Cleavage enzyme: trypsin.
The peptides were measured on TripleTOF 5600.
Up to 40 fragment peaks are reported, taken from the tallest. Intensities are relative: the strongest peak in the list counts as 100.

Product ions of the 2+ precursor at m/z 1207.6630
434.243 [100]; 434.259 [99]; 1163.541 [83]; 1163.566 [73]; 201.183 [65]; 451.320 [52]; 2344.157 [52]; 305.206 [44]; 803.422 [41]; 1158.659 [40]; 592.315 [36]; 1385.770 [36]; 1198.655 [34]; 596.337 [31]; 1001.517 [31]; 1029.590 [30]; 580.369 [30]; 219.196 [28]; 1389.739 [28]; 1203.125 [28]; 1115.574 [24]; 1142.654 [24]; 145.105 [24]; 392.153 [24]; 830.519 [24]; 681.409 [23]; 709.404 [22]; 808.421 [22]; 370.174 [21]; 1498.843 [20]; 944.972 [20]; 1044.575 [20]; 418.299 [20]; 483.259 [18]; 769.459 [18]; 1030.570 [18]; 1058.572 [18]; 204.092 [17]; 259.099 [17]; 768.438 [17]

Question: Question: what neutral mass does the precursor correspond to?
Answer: First m/z − 1.00728, then × 2: 2413.311 Da.

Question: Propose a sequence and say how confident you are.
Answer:
* [+304.2054]-EPSANLILLDYISTEK[+304.2054], probability 0.99

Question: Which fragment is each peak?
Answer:
434.26 → b1
451.32 → y1
803.42 → b5
1385.77 → y9
596.34 → PSANLI internal
1029.59 → b7
580.37 → y2
1142.65 → b8
681.41 → y3
370.17 → PSAN internal
1498.84 → y10
1044.58 → y6
483.26 → PSANL internal
768.44 → y4